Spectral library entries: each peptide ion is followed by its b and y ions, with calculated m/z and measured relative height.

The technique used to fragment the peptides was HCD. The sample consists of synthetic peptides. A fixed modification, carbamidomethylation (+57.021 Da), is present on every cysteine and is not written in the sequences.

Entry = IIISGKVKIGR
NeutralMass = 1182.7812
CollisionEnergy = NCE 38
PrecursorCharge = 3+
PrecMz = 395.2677
175.119 <37.01> = y1
227.175 <21.00> = b2
232.140 <21.00> = y2
286.698 <2.00> = y5++
345.224 <37.01> = y3
350.745 <15.00> = y6++
356.242 <1.00> = b7++
379.256 <27.00> = y7++
422.772 <83.98> = y8++
473.319 <93.02> = y4
479.314 <21.00> = y9++
535.856 <3.00> = y10++
572.388 <100.00> = y5
700.483 <8.00> = y6
757.504 <31.01> = y7
844.536 <68.02> = y8
957.620 <3.00> = y9
END

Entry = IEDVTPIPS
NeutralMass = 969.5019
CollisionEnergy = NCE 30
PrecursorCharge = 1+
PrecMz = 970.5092
203.103 <100.00> = y2
243.134 <8.00> = b2
358.161 <22.00> = b3
413.239 <10.00> = y4
457.229 <8.00> = b4
514.287 <6.00> = y5
558.277 <14.00> = b5
655.330 <17.00> = b6
768.414 <5.00> = b7
END

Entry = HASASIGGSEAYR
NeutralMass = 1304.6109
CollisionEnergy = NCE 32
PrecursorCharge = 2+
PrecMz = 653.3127
175.119 <10.87> = y1
209.103 <96.73> = b2
296.135 <10.87> = b3
367.172 <7.61> = b4
409.219 <7.61> = y3
454.204 <5.44> = b5
567.289 <4.35> = b6
625.294 <4.35> = y5
682.315 <5.44> = y6
739.337 <31.52> = y7
852.421 <10.87> = y8
897.406 <2.17> = b10
939.453 <22.83> = y9
1010.490 <18.48> = y10
1097.522 <100.00> = y11
1168.559 <35.86> = y12
END

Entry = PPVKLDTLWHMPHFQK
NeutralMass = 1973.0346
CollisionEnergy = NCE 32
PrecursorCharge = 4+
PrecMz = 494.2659
147.113 <26.00> = y1
187.104 <1.00> = y4+++
195.113 <3.00> = b2
268.184 <2.00> = b5++
275.171 <9.00> = y2
280.153 <8.00> = y4++
294.181 <6.00> = b3
308.822 <1.00> = y7+++
325.697 <12.00> = b6++
328.679 <32.01> = y5++
370.848 <4.00> = y8+++
376.221 <4.00> = b7++
394.200 <7.00> = y6++
396.557 <22.00> = b10+++
408.543 <3.00> = y9+++
422.240 <25.00> = y3
432.763 <3.00> = b8++
440.237 <6.00> = b11+++
442.225 <2.00> = y10+++
462.729 <28.00> = y7++
518.263 <9.00> = y12+++
525.803 <4.00> = b9++
535.360 <3.00> = b5
555.769 <23.00> = y8++
559.299 <18.01> = y4
560.961 <7.00> = y13+++
567.297 <5.00> = b14+++
593.984 <5.00> = y14+++
594.332 <56.01> = b10++
609.984 <5.00> = b15+++
612.311 <7.00> = y9++
626.335 <52.00> = y15+++
650.387 <11.00> = b6
656.352 <100.00> = y5
659.852 <12.00> = b11++
662.835 <15.00> = y10++
708.379 <2.00> = b12++
720.348 <12.00> = y11++
751.435 <3.00> = b7
776.908 <24.00> = b13++
787.392 <21.00> = y6
840.938 <27.00> = y13++
850.443 <2.00> = b14++
890.472 <11.00> = y14++
924.451 <12.00> = y7
1050.598 <9.00> = b9
1110.530 <4.00> = y8
END

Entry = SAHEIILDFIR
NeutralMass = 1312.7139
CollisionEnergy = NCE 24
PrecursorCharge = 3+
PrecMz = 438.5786
175.119 <11.00> = y1
288.203 <20.00> = y2
326.177 <5.00> = b6++
332.195 <9.00> = y5++
425.178 <23.00> = b4
435.271 <68.02> = y3
538.262 <75.00> = b5
550.298 <100.00> = y4
651.346 <68.02> = b6
663.382 <50.00> = y5
879.457 <6.00> = b8
END

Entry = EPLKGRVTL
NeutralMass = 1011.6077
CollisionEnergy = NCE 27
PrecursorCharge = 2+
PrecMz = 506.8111
132.102 <6.00> = y1
227.103 <5.00> = b2
233.150 <11.00> = y2
337.221 <17.00> = y6++
340.187 <4.00> = b3
390.740 <3.00> = b7++
393.763 <33.01> = y7++
441.264 <54.00> = b8++
442.290 <89.99> = y8++
468.282 <4.00> = b4
488.319 <5.00> = y4
545.341 <100.00> = y5
673.436 <41.99> = y6
786.520 <29.00> = y7
END

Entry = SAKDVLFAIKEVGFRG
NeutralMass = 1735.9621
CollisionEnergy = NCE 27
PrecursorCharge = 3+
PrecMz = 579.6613
159.076 <16.13> = b2
396.722 <32.25> = y7++
402.198 <12.90> = b4
453.264 <12.90> = y8++
473.274 <6.45> = b9++
488.782 <9.68> = y9++
535.299 <41.94> = y5
562.317 <35.47> = y10++
601.843 <19.36> = b11++
614.351 <19.36> = b6
618.859 <19.36> = y11++
651.377 <12.90> = b12++
664.341 <83.89> = y6
668.393 <25.81> = y12++
725.906 <100.00> = y13++
761.419 <16.13> = b7
789.954 <64.50> = y14++
792.436 <45.17> = y7
825.472 <6.45> = y15++
832.456 <32.25> = b8
905.520 <9.68> = y8
945.540 <29.03> = b9
976.557 <12.90> = y9
END

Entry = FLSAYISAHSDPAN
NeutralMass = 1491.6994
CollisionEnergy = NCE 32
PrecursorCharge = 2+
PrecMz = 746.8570
133.061 <73.00> = y1
204.098 <11.00> = y2
261.160 <100.00> = b2
301.151 <48.00> = y3
348.192 <42.99> = b3
416.178 <6.00> = y4
419.229 <15.00> = b4
582.292 <12.00> = b5
640.269 <48.00> = y6
711.306 <22.00> = y7
798.338 <56.98> = y8
911.422 <42.99> = y9
990.504 <6.00> = b9
1074.485 <37.01> = y10
1145.522 <17.00> = y11
1192.563 <23.00> = b11
1232.554 <66.02> = y12
1345.638 <5.00> = y13
END

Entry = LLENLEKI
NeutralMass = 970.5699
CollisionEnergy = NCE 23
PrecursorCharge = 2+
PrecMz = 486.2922
132.102 <13.00> = y1
227.175 <46.00> = b2
260.197 <24.00> = y2
356.218 <7.00> = b3
389.239 <6.00> = y3
420.745 <3.00> = b7++
429.750 <7.00> = y7++
470.261 <6.00> = b4
502.324 <25.00> = y4
616.366 <18.01> = y5
712.388 <9.00> = b6
745.409 <100.00> = y6
840.483 <11.00> = b7
858.493 <29.00> = y7
END

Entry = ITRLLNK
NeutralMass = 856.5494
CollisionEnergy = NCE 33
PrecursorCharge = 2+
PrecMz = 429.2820
147.113 <73.00> = y1
215.139 <12.00> = b2
261.156 <33.01> = y2
371.240 <50.98> = b3
372.740 <14.00> = y6++
374.240 <10.00> = y3
484.324 <38.99> = b4
487.324 <4.00> = y4
597.408 <83.98> = b5
643.425 <21.00> = y5
711.451 <91.99> = b6
744.473 <100.00> = y6
END

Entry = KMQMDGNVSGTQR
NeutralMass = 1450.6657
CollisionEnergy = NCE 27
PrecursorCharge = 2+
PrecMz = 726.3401
548.279 <66.65> = y5
634.269 <66.65> = b5
818.411 <100.00> = y8
933.438 <66.65> = y9
1064.479 <66.65> = y10
1192.537 <66.65> = y11
1323.578 <66.65> = y12
END

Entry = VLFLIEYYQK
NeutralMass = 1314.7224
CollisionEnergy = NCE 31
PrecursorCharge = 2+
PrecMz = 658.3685
147.113 <15.00> = y1
213.160 <100.00> = b2
275.171 <12.00> = y2
360.228 <43.99> = b3
422.216 <2.00> = y6++
438.235 <25.00> = y3
473.312 <12.00> = b4
552.292 <2.00> = y8++
601.298 <32.01> = y4
730.341 <52.00> = y5
843.425 <87.01> = y6
956.509 <52.00> = y7
1103.577 <85.99> = y8
1169.624 <2.00> = b9
1216.661 <8.00> = y9
END

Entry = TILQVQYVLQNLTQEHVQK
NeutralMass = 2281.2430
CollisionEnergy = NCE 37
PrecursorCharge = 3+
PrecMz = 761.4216
147.113 <12.00> = y1
215.139 <100.00> = b2
275.171 <18.01> = y2
328.223 <16.00> = b3
374.240 <13.00> = y3
435.227 <3.00> = y7++
456.282 <8.00> = b4
511.299 <37.99> = y4
555.350 <4.00> = b5
640.341 <20.00> = y5
669.362 <6.00> = y11++
683.409 <4.00> = b6
718.896 <3.00> = y12++
768.400 <15.00> = y6
800.428 <3.00> = y13++
846.472 <5.00> = b7
869.448 <41.99> = y7
945.540 <2.00> = b8
982.532 <13.00> = y8
1096.575 <32.01> = y9
1224.633 <16.00> = y10
1337.717 <26.00> = y11
1436.786 <12.00> = y12
1599.849 <6.00> = y13
END

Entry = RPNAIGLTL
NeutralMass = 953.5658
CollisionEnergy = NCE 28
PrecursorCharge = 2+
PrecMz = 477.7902
132.102 <31.01> = y1
233.150 <52.98> = y2
305.177 <4.00> = b6++
361.719 <3.00> = b7++
412.243 <20.00> = b8++
439.241 <5.00> = b4
552.325 <20.00> = b5
609.347 <38.99> = b6
722.431 <100.00> = b7
823.478 <46.00> = b8
END